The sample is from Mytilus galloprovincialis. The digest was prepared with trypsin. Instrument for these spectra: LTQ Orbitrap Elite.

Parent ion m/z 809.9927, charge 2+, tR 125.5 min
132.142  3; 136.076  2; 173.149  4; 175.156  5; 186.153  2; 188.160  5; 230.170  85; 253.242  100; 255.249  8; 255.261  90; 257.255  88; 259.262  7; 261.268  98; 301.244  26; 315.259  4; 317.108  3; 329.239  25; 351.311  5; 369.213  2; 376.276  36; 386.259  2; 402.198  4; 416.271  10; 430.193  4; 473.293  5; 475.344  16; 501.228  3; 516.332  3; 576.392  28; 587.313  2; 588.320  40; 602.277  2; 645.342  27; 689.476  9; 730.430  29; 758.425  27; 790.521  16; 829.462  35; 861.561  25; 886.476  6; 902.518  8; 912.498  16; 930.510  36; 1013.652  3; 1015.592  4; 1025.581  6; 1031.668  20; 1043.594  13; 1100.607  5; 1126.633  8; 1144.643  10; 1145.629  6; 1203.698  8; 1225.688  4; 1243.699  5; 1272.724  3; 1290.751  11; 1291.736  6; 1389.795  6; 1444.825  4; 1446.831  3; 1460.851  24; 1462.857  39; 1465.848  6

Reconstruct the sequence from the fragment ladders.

Precursor m/z 809.9927, charge 2+, neutral mass 1617.971 Da.

y series, read from the C-terminus, beginning at water plus a proton (19.018):
y1 376.276: +357.258 = K(+229.16)
y2 475.344: +99.068 = V
y3 576.392: +101.048 = T
y4 689.476: +113.084 = L/I
y5 790.521: +101.045 = T
y6 861.561: +71.040 = A
y8 1031.668: +170.107 = a mass that would fit A + V, or G + L/I
y? 1290.751: +259.083 = a mass that would fit C(+57.02) + V, or M + Q
Taking the last y ion from MH+ leaves 328.23 = V with the terminal +229.16

The b ions, taken from the N-terminus, build up from a proton (1.007):
b1 329.239: +328.232 = V with the terminal +229.16
b2 416.271: +87.032 = S
b3 473.293: +57.022 = G
b4 588.320: +115.027 = D
b5 645.342: +57.022 = G
b6 758.425: +113.083 = L/I
b7 829.462: +71.037 = A
b8 930.510: +101.048 = T
b9 1043.594: +113.084 = L/I
b10 1144.643: +101.049 = T
b11 1243.699: +99.056 = V
Gap between the last b ion and the whole peptide (MH+, less water): 357.27 = K(+229.16)

Match: (+229.16)-VSGDGIATITVK(+229.16), calculated mass 1617.971 Da. The masses do not tell L from I, so that choice is not read from the ladders.

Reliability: 99%
Fragment annotation: 230.170: tag ion, 588.320: b4, 930.510: b8, 376.276: y1, 829.462: b7, 730.430: a6, 576.392: y3, 645.342: b5, 758.425: b6, 301.244: a1, 329.239: b1, 861.561: y6, 1031.668: y8, 912.498: b8-18, 790.521: y5, 475.344: y2, 1043.594: b9, 1290.751: y11, 1144.643: b10, 416.271: b2, 689.476: y4, 902.518: a8, 1126.633: b10-18, 1025.581: b9-18, 1243.699: b11, 473.293: b3, 1015.592: a9, 516.332: y8(2+), 317.108: int(SGDG), 1013.652: y8-18